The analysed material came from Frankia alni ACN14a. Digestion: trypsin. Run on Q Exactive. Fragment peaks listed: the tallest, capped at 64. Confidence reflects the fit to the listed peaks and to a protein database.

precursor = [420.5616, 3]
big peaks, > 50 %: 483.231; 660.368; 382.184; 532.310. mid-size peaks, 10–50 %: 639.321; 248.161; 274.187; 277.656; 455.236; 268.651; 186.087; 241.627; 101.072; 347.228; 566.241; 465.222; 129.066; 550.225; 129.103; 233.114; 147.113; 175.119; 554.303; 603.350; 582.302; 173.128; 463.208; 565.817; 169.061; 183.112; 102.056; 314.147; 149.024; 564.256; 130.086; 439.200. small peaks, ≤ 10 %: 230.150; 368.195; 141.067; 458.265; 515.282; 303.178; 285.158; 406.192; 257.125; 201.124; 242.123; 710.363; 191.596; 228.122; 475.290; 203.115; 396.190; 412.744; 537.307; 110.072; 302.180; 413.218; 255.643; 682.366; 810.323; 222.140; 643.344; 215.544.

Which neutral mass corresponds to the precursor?
From (m/z − 1.00728) × 3 we get 1258.663 Da.

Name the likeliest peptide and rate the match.
EGGRTVGAGQVTK - confident, 99%

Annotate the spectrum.
101.072 is Q immonium | 102.056 is a1 | 129.066 is int GA | 129.103 is y1-H2O | 130.086 is y1-NH3 | 147.113 is y1 | 169.061 is b2-H2O | 173.128 is int TV-CO | 183.112 is int TV-H2O | 186.087 is int GQ | 191.596 is b4-H2O 2+ | 201.124 is int TV | 230.150 is y2-H2O | 242.123 is b5-H2O 2+ | 248.161 is y2 | 257.125 is int AGQ | 285.158 is int GQV | 302.180 is y6 2+ | 314.147 is int GAGQ | 347.228 is y3 | 382.184 is b4-H2O | 458.265 is y4-NH3 | 475.290 is y4 | 483.231 is b5-H2O | 515.282 is y5-NH3 | 532.310 is y5 | 537.307 is y11 2+ | 565.817 is y12 2+ | 582.302 is b6-H2O | 603.350 is y6 | 639.321 is b7-H2O | 643.344 is y7-NH3 | 660.368 is y7 | 710.363 is b8-H2O

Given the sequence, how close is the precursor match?
Calc. m/z 420.5616, error 0.0 ppm.

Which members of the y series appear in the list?
y1, y2, y3, y4, y5, y6, y7, y11 and y12.

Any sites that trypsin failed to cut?
Uncut after R4; total 1.